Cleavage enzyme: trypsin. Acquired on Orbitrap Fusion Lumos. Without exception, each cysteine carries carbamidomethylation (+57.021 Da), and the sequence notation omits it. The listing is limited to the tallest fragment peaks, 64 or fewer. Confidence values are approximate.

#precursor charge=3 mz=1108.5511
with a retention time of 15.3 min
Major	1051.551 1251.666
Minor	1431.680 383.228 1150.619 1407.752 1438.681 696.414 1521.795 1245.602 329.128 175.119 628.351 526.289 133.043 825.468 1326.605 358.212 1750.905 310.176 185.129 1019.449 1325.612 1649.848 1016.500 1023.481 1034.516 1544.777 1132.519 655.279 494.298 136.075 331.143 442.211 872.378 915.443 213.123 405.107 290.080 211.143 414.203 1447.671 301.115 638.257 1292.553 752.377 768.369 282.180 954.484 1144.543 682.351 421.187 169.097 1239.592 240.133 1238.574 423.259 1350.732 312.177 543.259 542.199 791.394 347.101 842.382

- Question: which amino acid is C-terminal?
  Arginine, symbol R.

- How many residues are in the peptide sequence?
  Residue count: 31.

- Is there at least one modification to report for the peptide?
  No, none.

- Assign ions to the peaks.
  175.119 is y1 +R, 312.177 is y2 +H, 696.414 is y6, 1051.551 is y9 +PEE, 1150.619 is y10 +V, 1251.666 is y11 +T, 1350.732 is y12 +V, 1407.752 is y13 +G, 1521.795 is y14 +N, 1649.848 is y16 +GA, 1750.905 is y17 +T, 331.143 is b3 +LGC, 872.378 is b8, 1019.449 is b9 +F, 1132.519 is b10 +I, 1292.553 is b11 +C, 1034.516 is y9-NH3, 169.097 is internal-PA, 185.129 is internal-AL, 211.143 is internal-PI, 282.180 is internal-PAL, 290.080 is internal-CE, 329.128 is internal-CPA, 347.101 is internal-GCE, 358.212 is internal-PIF, 383.228 is internal-PALT, 405.107 is internal-CED, 421.187 is internal-FIC, 442.211 is internal-ICPA, 133.043 is immonium C(cam)

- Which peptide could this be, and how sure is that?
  {"LGCEDSPIFICPALTGANGVTVPEEGLTLHR": "almost certain, 99%"}

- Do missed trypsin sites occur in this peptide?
  None were missed.